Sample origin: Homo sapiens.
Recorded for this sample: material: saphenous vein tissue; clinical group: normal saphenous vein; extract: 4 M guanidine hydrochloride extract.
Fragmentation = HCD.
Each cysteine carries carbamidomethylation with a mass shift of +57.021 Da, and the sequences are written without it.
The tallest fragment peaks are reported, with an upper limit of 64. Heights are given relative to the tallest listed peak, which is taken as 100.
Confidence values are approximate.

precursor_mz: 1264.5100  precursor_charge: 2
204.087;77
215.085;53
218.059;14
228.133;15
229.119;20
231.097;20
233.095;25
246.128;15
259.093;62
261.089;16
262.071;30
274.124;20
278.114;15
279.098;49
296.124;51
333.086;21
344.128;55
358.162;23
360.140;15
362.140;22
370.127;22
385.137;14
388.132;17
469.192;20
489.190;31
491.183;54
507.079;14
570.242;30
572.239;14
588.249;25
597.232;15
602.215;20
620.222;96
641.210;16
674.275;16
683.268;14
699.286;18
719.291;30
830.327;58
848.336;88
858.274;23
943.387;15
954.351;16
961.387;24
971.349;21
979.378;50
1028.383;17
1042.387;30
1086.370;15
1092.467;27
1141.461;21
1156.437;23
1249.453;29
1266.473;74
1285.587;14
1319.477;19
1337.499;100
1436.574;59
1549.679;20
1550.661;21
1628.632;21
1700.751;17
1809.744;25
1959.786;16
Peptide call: MTEEEVEMLVAGHEDSN[+0.9840]GCINY, probability 99%
Modifications: deamidation on N17 | Precursor error: -5.3 ppm | Bond coverage: 12 of 21 | Taxon: Homo sapiens | Order not fixed by the main ion series: M1-T2, G12-G18, C19-I20, N21-Y22
Interpreted peaks:
m/z 296.12: y2+
m/z 1266.47: y11+
m/z 1337.50: y12+
m/z 1436.57: y13+
m/z 1549.68: y14+
m/z 1809.74: y16+
m/z 233.10: b2+
m/z 362.14: b3+
m/z 491.18: b4+
m/z 620.22: b5+
m/z 719.29: b6+
m/z 848.34: b7+
m/z 979.38: b8+
m/z 1092.47: b9+
m/z 1959.79: b18+
m/z 278.11: y2-H2O+
m/z 279.10: y2-NH3+
m/z 1249.45: y11-NH3+
m/z 1319.48: y12-H2O+
m/z 215.09: b2-H2O+
m/z 344.13: b3-H2O+
m/z 602.22: b5-H2O+
m/z 830.33: b7-H2O+
m/z 943.39: b17-NH3++
m/z 218.06: internal-GC
m/z 228.13: internal-IN
m/z 229.12: internal-EV
m/z 231.10: internal-TE
m/z 246.13: internal-CI-CO
m/z 259.09: internal-EE
m/z 261.09: internal-EM
m/z 274.12: internal-CI
m/z 333.09: internal-N[+0.9840]GC
m/z 358.16: internal-EEV
m/z 360.14: internal-TEE
m/z 370.13: internal-EEE-H2O
m/z 388.13: internal-EEE